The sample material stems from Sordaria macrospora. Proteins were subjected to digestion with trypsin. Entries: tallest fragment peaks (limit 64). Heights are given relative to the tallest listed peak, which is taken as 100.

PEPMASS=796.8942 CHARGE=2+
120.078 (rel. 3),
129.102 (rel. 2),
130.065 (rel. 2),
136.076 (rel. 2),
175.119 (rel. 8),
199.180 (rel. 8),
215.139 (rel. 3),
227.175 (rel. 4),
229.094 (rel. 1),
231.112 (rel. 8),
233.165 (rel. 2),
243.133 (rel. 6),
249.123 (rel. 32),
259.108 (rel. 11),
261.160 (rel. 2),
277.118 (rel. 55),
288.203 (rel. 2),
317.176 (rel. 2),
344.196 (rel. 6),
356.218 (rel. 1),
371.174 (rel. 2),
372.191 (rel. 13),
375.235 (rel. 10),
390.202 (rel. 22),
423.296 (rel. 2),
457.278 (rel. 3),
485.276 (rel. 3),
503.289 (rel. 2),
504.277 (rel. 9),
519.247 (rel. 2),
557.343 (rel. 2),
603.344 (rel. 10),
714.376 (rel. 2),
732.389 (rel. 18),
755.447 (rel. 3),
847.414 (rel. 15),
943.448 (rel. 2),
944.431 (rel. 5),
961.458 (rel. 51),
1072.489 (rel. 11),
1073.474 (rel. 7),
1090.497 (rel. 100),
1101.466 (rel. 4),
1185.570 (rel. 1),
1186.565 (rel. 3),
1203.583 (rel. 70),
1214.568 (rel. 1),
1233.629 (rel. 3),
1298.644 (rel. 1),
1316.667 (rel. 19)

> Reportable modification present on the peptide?
No, nothing to report.

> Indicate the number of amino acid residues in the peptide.
Its length is 13 residues.

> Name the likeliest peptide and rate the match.
EFIIENDEVESIR, confident

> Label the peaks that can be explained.
175.119  y1
199.180  int II-CO
215.139  int IE-CO
227.175  int II
233.165  int FI-CO
243.133  int IE
249.123  a2
259.108  b2-H2O
261.160  int FI
277.118  b2
288.203  y2
356.218  int IIE
372.191  b3-H2O
375.235  y3
390.202  b3
485.276  b4-H2O
503.289  b4
504.277  y4
603.344  y5
714.376  y6-H2O
732.389  y6
847.414  y7
943.448  y8-H2O
944.431  y8-NH3
961.458  y8
1072.489  b9-NH3
1073.474  y9-NH3
1090.497  y9
1185.570  y10-H2O
1186.565  y10-NH3
1203.583  y10
1316.667  y11

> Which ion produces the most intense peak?
At m/z 1090.497 the ion is y9, which denotes the last 9 residues (ENDEVESIR), charge 1+.

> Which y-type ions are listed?
y1, y2, y3, y4, y5, y6, y7, y8, y9, y10 and y11.

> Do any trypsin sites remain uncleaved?
There are none.

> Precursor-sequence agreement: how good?
Calculated m/z 796.8938 implies an error of +0.6 ppm.